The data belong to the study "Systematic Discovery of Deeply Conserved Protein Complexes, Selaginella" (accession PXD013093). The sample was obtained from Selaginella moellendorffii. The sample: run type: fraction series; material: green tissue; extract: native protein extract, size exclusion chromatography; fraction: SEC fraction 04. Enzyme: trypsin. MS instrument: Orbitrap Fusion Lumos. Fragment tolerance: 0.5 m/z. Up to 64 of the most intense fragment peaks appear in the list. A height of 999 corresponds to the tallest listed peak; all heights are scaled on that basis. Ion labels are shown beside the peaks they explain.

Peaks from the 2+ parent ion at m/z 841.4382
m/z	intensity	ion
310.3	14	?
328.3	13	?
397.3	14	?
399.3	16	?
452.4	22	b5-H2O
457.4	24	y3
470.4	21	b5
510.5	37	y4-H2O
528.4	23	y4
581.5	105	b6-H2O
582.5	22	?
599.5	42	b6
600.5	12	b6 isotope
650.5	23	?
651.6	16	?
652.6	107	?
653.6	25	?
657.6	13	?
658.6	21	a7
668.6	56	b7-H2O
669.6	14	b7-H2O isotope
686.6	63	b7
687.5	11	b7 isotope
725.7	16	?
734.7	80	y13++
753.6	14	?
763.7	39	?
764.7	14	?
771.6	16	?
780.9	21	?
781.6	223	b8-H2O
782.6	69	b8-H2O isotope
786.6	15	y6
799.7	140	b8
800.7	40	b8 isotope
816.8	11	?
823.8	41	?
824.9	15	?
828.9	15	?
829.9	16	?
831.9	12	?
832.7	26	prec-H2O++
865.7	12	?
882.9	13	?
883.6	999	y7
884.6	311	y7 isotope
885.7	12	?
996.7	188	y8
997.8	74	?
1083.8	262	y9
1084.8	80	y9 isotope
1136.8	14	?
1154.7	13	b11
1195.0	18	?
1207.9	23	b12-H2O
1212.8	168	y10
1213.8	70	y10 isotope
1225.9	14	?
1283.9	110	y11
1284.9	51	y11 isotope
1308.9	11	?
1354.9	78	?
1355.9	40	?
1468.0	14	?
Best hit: TLLAAESIPEEAFYK
Reliability: high
Elemental formula: C78H120N16O25 | Calculated mass: 1680.8611 Da | Precursor error: +0.5 ppm | Order not shown by the fragments: T1-L2, L3-A4, F13-K15